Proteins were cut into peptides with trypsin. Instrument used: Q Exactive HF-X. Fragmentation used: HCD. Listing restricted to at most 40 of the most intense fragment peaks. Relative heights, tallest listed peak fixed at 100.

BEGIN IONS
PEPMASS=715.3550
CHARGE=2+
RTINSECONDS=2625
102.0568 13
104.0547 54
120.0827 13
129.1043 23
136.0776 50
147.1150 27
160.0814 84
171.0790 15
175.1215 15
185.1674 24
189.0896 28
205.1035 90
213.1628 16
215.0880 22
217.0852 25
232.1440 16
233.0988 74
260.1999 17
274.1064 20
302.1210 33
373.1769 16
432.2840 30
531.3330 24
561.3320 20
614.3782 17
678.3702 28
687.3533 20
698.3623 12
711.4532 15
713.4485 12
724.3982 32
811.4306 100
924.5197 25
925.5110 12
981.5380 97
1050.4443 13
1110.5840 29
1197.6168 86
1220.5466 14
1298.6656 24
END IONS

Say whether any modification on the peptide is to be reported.
No.

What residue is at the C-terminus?
Lysine (K)

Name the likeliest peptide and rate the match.
MTSEGLSYETALK
How sure: confident, 99%

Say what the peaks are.
y1 = 147.12 | y2 = 260.20 | y4 = 432.28 | y5 = 561.33 | y6 = 724.40 | y7 = 811.43 | y8 = 924.52 | y9 = 981.54 | y10 = 1110.58 | y11 = 1197.62 | y12 = 1298.67 | b2 = 233.10 | y1-H2O = 129.10 | b2-H2O = 215.09 | b3-H2O = 302.12 | a2 = 205.10 | internal TS-H2O = 171.08 | internal TS = 189.09 | internal SE = 217.09 | internal SEG = 274.11 | E immonium = 102.06 | M immonium = 104.05 | Y immonium = 136.08